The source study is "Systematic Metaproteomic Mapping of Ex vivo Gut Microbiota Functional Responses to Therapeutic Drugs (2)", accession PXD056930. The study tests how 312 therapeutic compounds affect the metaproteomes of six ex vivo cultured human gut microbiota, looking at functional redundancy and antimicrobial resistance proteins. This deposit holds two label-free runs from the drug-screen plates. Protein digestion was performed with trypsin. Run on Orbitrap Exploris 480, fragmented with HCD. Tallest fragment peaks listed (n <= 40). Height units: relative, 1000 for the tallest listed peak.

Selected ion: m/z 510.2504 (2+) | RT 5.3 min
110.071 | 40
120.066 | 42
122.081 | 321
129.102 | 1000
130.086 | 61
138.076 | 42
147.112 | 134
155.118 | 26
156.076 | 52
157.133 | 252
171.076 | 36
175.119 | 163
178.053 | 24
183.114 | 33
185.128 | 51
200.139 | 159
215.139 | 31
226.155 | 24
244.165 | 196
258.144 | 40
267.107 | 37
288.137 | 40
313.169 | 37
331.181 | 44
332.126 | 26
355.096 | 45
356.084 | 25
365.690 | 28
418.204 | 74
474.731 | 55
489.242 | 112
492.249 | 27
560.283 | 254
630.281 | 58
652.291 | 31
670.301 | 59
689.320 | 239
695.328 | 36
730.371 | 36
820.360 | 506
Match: AKMEAAGADR, probability 0.99
Modified residues: none; Intensity explained: 38%; Bond coverage: 7 of 9; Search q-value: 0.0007; Observed mass: 1018.486 Da; Order not shown by the fragments: G7-D9
Peak identities:
175.119: y1
418.204: y4
489.242: y5
560.283: y6
689.320: y7
820.360: y8
474.731: y9²⁺
200.139: b2
331.181: b3
183.114: b2-NH3
313.169: b3-H2O
332.126: int. MEA